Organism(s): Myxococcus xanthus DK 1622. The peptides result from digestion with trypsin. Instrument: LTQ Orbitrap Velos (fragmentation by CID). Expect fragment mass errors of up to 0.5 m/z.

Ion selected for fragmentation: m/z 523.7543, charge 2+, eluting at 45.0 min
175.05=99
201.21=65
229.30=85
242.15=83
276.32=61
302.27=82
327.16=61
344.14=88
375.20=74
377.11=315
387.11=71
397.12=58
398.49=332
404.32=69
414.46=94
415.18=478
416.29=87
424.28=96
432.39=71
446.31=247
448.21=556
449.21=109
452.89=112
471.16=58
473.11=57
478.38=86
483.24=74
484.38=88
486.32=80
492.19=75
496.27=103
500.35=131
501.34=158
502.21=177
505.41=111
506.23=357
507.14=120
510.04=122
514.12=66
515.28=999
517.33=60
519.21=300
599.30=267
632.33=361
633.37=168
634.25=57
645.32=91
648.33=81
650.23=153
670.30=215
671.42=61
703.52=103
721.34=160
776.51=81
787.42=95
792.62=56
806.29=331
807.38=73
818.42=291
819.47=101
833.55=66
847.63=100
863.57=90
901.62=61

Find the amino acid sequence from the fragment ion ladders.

For the precursor at m/z 523.7543 in charge state 2+, the neutral mass is 1045.494 Da.

Stepping through the y ions from the C-terminus, beginning from water plus a proton (19.018):
y1 175.05: +156.03 = R
y3 377.11: +202.06 = a gap that may be A + M, or D + S, or T + T (this step gives no order)
y4 448.21: +71.10 = A
y5 519.21: +71.00 = A
y6 632.33: +113.12 = L/I
y ion 818.42: +186.09 = a gap that may be W, or A + D, or E + G, or S + V (this step gives no order)
Final y -> MH+: 228.08 = a gap that may be D + L/I, or E + V, or M + P, or N + N (this step gives no order)

The b ions, taken from the N-terminus, build up from a proton (1.007):
b ion 344.14: +343.13 = a gap that this step does not resolve
b ion 415.18: +71.04 = A
b ion 599.30: +184.12 = a gap that may be A + L/I, or P + S (this step gives no order)
b ion 670.30: +71.00 = A
Going from the last b ion to the whole peptide (MH+ minus water): 358.19 = a gap that this step does not resolve

Between the cleavages of b 344.14 and y 818.42, by the precursor mass: 115.05 = D

Reading, N- to C-terminus: [gap 228.08]DALAA[gap 202.06]R (unresolved stretches are given as masses). Read L as L or I.

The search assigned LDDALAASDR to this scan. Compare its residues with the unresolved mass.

LD weighs 228.111, for the gap of 228.08.
SD weighs 202.059, for the gap of 202.06.
Whole peptide: calculated 1045.504 Da, measured 1045.494.

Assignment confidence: good
Interpreted peaks:
- 175.05: y1
- 377.11: y3
- 448.21: y4
- 519.21: y5
- 632.33: y6
- 818.42: y8
- 344.14: b3
- 415.18: b4
- 599.30: b6
- 670.30: b7
- 502.21: y5-NH3
- 327.16: b3-NH3
- 397.12: b4-H2O
- 201.21: a2
- 387.11: a4
- 416.29: b4 isotope
- 449.21: y4 isotope
- 633.37: y6 isotope
- 671.42: b7 isotope
- 819.47: y8 isotope